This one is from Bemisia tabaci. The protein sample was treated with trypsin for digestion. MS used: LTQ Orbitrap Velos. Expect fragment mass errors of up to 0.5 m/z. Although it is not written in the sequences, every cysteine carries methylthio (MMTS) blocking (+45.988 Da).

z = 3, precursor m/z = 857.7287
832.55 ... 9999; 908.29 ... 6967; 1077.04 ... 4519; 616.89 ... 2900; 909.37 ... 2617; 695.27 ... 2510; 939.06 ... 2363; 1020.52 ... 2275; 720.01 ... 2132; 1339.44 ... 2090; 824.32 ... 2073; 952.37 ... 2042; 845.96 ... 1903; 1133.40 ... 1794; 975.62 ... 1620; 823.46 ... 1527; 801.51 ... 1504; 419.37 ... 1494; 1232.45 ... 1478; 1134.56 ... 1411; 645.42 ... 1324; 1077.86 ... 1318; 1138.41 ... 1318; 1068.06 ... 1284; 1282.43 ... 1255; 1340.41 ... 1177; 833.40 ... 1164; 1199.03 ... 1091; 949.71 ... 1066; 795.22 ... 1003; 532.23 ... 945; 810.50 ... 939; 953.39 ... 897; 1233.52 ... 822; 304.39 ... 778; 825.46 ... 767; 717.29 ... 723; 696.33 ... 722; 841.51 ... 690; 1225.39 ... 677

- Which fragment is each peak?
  [(532.23, "y4"), (695.27, "y5 +Y"), (824.32, "y6 +E"), (952.37, "y7 +Q"), (1138.41, "y8 +W"), (1225.39, "y9 +S"), (1282.43, "y10 +G"), (1339.44, "y11 +G"), (720.01, "y12²⁺ +V"), (832.55, "y14²⁺ +PQ"), (795.22, "b7"), (908.29, "b8 +L"), (1133.40, "b10 +PQ"), (1232.45, "b11 +V"), (616.89, "b11²⁺"), (645.42, "b12²⁺ +G"), (717.29, "b14²⁺ +GS"), (810.50, "b15²⁺ +W"), (939.06, "b17²⁺ +QE"), (1020.52, "b18²⁺ +Y"), (1077.04, "b19²⁺ +I"), (1199.03, "b21²⁺ +DE"), (823.46, "y14-H2O²⁺"), (801.51, "b15-H2O²⁺"), (1068.06, "y18²⁺ or b19-H2O²⁺"), (696.33, "y5 13C"), (825.46, "y6 13C"), (909.37, "b8 13C"), (953.39, "y7 13C"), (1233.52, "b11 13C"), (1340.41, "y11 13C")]

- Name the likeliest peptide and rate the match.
  HIADQDDLPQVGGSWQEYIDER [99%]

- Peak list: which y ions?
  y4, y5, y6, y7, y8, y9, y10, y11, y12 and y14.

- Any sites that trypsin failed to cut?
  None present.